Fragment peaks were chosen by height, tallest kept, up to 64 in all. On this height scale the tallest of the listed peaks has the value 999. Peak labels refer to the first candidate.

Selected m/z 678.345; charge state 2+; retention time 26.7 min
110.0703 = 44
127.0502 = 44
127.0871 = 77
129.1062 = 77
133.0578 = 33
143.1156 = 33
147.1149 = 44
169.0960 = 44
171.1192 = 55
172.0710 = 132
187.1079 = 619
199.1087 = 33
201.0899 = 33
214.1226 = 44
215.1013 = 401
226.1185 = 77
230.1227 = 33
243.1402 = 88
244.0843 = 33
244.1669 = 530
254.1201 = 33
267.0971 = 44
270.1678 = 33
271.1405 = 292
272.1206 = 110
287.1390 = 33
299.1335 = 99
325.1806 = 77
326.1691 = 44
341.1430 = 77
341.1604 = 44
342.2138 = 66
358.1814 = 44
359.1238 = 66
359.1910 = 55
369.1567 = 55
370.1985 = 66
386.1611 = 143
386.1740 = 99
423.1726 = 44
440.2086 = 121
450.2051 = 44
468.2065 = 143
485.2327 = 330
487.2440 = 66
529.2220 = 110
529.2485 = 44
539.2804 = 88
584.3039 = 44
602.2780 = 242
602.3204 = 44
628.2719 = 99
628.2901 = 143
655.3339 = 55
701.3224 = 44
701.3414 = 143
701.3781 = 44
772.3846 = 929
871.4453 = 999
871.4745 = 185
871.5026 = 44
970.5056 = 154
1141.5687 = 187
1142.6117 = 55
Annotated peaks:
871.45,y8
772.38,y7
187.11,a2
244.17,y2
215.10,b2
485.23,b5
271.14,int VGN
602.28,y5
1141.57,y11
970.51,y9
386.16,b4
468.21,b5-NH3
701.34,y6
172.07,int GN
272.12,b3
341.14,int QDP
487.24,y4
359.19,y3
655.33,b7
147.11,y1
584.30,b6
Assignment: DVGNVVAVDQDPK (confidence 99%)
Modifications: none; Formula: C57H94N16O22; Theoretical neutral mass: 1354.6729 Da; Explained intensity: 68%; Measured neutral mass: 1354.675 Da

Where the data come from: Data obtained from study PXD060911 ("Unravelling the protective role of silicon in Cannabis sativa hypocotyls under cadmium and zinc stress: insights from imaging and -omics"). Sample source (organism): Cannabis sativa. The sample: material: hypocotyl; treatment: cadmium + silicon. The enzyme used for digestion was trypsin. Mass spectrometer: TripleTOF 6600. Fragmentation method: CID.